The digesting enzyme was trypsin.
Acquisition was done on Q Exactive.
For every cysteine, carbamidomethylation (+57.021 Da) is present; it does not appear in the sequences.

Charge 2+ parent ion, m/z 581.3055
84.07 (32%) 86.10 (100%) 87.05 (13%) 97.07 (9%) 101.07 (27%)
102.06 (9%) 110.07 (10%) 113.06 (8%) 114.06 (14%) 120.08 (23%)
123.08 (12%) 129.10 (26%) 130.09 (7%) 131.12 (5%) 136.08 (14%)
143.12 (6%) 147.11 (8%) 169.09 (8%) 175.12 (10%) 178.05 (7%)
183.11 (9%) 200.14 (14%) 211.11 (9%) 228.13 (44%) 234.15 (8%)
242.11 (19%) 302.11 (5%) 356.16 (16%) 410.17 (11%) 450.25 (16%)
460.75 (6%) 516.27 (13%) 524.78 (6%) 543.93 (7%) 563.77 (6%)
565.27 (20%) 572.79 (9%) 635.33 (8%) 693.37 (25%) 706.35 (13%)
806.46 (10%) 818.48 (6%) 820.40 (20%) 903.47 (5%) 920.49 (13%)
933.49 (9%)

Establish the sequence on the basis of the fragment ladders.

Taking the precursor at m/z 581.3055 with its charge of 2+, we get a neutral mass of 1160.596 Da.

Beginning at water plus a proton (19.018), read the y ions from the C-terminus:
y1 175.12: +156.10 = R
y 450.25: +275.13 = a gap consistent with F + Q, or K + M(+15.99)
y 565.27: +115.02 = D
y 693.37: +128.10 = K
y 806.46: +113.09 = L/I
y 920.49: +114.03 = N
MH+ exceeds the last y ion by 241.11, corresponding to an unresolved gap

From a start of one proton (1.007), the b ions read from the N-terminal end:
b1 114.06: +113.05 = A with the terminal +42.01
b2 242.11: +128.05 = Q
b3 356.16: +114.05 = N

Partial sequence: [Acetyl]-AQNLKD[275.13 Da]R. Each L may be isoleucine.

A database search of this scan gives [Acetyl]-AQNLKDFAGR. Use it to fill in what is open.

FAG accounts for the 275.13 gap (calc. 275.127).
Its calculated mass is 1160.594 Da, and the precursor gives 1160.596.

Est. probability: 99%
Ion assignments:
86.10: Imm-L/I
114.06: b1
120.08: Imm-F
175.12: y1
200.14: int. NL-CO
228.13: int. NL
242.11: b2
356.16: b3
450.25: y4
460.75: y8^2
516.27: y9-NH3^2
524.78: y9^2
565.27: y5
572.79: precursor-NH3^2
693.37: y6
806.46: y7
903.47: y8-NH3
920.49: y8